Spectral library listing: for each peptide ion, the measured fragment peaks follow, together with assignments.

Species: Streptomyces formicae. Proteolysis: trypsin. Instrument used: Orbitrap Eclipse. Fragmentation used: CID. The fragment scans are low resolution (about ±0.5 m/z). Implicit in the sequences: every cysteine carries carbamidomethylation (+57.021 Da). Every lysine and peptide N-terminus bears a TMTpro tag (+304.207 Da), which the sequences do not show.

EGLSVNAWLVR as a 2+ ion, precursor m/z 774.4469
434.2/230 "b1+"
451.3/141
488.3/168
604.4/219 "b3+"
681.8/153
682.3/355
691.5/176 "b4+"
700.8/151
717.8/999
722.1/143
724.4/212
738.9/151
739.3/245
739.6/375
747.8/97
748.4/265
753.1/102
753.6/122
756.5/239
765.5/302 "prec-H2O++"
766.0/165
902.5/103
903.9/99
944.5/290 "y8+"
975.6/332 "b7+"
998.5/101
1057.7/106 "y9+"
1114.7/649 "y10+"
1115.8/98 "y10+ isotope"
1161.6/102 "b8+"
1318.8/194
1373.8/296 "b10+"
1386.8/195
1387.8/523
1388.8/251
1389.8/300
1390.8/685
1391.8/522
1392.8/718
1393.8/759
ID confidence: confident, 99%

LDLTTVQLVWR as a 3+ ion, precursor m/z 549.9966
351.2/50 "y5++"
361.2/538 "y2+"
362.1/75 "y2+ isotope"
374.2/43 "b4++"
400.7/73 "y6++"
406.8/125
415.7/334 "b5-H2O++"
416.3/49
424.8/45 "b5++"
451.3/110 "y7++"
460.2/456 "y3+"
461.2/97 "y3+ isotope"
465.3/999 "b6-H2O++"
465.9/173
474.2/266 "b6++"
474.8/77
497.2/60
529.3/105 "b7-H2O++"
529.7/51
532.3/121
535.3/59
537.9/490
538.4/696 "b7++"
573.3/289 "y4+"
574.3/72 "y4+ isotope"
594.8/640 "b8++"
595.4/244
644.4/701 "b9++"
645.0/308
646.4/97 "b3+"
701.4/519 "y5+"
702.3/152 "y5+ isotope"
737.4/129 "b10++"
737.9/95
747.5/101 "b4+"
800.5/94 "y6+"
830.5/106 "b5-H2O+"
848.5/129 "b5+"
901.5/45 "y7+"
947.6/63 "b6+"
ID confidence: confident, 99%